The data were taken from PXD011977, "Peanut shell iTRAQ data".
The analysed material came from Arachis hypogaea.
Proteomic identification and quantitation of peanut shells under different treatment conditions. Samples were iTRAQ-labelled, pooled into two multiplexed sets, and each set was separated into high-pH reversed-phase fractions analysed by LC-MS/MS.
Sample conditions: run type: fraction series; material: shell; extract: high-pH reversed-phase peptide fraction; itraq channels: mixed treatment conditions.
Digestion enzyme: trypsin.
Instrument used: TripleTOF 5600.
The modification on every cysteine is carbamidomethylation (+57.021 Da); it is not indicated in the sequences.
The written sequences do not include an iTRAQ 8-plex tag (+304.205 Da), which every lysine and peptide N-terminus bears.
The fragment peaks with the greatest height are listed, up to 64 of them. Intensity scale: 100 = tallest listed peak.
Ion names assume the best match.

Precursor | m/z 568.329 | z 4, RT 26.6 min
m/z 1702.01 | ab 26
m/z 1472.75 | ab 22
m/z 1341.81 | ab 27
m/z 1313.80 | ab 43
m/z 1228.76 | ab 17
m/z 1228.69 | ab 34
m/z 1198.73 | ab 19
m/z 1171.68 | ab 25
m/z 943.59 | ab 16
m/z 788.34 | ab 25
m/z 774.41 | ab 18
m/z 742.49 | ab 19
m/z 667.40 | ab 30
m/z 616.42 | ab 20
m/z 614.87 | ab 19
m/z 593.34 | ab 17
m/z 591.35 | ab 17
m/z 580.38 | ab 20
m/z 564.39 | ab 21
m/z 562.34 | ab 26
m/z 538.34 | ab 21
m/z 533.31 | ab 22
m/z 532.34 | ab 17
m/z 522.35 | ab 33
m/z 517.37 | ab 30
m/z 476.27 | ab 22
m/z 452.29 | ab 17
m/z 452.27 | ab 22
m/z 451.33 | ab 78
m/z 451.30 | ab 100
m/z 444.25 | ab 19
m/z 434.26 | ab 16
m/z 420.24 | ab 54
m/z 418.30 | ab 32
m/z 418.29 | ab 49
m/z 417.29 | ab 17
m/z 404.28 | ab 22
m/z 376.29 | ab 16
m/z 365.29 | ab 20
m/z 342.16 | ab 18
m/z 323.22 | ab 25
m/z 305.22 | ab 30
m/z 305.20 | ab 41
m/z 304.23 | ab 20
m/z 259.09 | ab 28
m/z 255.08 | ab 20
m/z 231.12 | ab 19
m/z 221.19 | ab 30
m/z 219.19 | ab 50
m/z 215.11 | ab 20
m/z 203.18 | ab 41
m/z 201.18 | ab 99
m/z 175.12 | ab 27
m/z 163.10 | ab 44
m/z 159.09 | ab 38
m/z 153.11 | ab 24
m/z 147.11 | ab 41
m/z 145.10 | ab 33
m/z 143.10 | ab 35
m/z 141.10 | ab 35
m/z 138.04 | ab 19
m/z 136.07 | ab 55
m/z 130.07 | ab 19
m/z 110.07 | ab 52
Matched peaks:
538.34 → y2
667.40 → y3
404.28 → b1
943.59 → b6
376.29 → a1
Best match: VALQNIFAETLVESK, 0.50
Neutral mass: 2269.287 Da